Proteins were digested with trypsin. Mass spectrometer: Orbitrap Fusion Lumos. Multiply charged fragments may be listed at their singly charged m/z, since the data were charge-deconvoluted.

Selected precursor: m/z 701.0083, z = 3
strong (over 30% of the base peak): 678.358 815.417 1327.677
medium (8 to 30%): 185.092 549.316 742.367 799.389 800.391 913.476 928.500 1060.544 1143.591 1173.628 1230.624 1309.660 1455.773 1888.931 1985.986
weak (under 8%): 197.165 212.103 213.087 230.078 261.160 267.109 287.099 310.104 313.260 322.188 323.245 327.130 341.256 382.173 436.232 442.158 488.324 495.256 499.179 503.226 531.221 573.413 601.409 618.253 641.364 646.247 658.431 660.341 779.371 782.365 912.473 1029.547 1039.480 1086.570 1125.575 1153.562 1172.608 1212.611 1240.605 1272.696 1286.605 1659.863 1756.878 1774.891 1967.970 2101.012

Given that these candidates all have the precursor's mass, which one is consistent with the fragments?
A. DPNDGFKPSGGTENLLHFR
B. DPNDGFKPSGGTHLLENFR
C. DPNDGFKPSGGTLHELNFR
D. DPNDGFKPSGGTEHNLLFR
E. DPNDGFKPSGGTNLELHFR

Best fit: C
Matched b and y ions stand at 17 for A, 19 for B, 22 for C, 17 for D and 17 for E.

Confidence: very high, 99%
What each peak is:
m/z 185.092: a2+
m/z 212.103: PN internal
m/z 213.087: b2+
m/z 230.078: ND internal
m/z 267.109: HE internal
m/z 287.099: NDG internal
m/z 310.104: b3-NH3+
m/z 322.188: y2+
m/z 327.130: b3+
m/z 436.232: y3+
m/z 442.158: b4+
m/z 499.179: b5+
m/z 531.221: PNDGF internal
m/z 549.316: y4+
m/z 618.253: a6+
m/z 646.247: b6+
m/z 660.341: y5-H2O+
m/z 678.358: y5+
m/z 815.417: y6+
m/z 928.500: y7+
m/z 1029.547: y8+
m/z 1086.570: y9+
m/z 1125.575: y10-H2O+
m/z 1143.591: y10+
m/z 1212.611: y11-H2O+
m/z 1230.624: y11+
m/z 1286.605: b13+
m/z 1309.660: y12-H2O+
m/z 1327.677: y12+
m/z 1455.773: y13+
m/z 1659.863: y15+
m/z 1756.878: y16-H2O+
m/z 1774.891: y16+
m/z 1888.931: y17+
m/z 1967.970: y18-H2O+
m/z 1985.986: y18+
m/z 2101.012: parent+